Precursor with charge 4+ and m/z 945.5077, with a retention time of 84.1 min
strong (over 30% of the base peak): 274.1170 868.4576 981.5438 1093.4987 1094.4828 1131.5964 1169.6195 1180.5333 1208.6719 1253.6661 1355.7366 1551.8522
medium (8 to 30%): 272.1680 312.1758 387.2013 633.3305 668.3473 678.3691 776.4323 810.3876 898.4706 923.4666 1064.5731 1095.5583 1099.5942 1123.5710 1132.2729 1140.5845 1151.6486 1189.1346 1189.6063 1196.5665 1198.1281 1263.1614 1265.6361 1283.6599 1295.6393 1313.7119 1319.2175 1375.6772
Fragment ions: 1093.4987 [y9], 1180.5333 [y10], 1198.1281 [y22^2], 274.1170 [b2], 387.2013 [b3], 1140.5845 [y21-H2O^2], 1189.1346 [y22-H2O^2], 1189.6063 [y22-NH3^2], 1253.6661 [y23-NH3^2]
Ranked matches:
#1 SWLAELQQWLKPGLKVLSIAQAHSPAFSC(cam)EQVR at M+1 (60%)
Observed mass: 3778.002 Da (M+1 peak)

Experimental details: The analysed material came from Homo sapiens. Experimental condition: material: urine; method: MStern blot, Q Exactive, 75 min gradient, DDA. The digesting enzyme was trypsin. Which fragmentation method? HCD.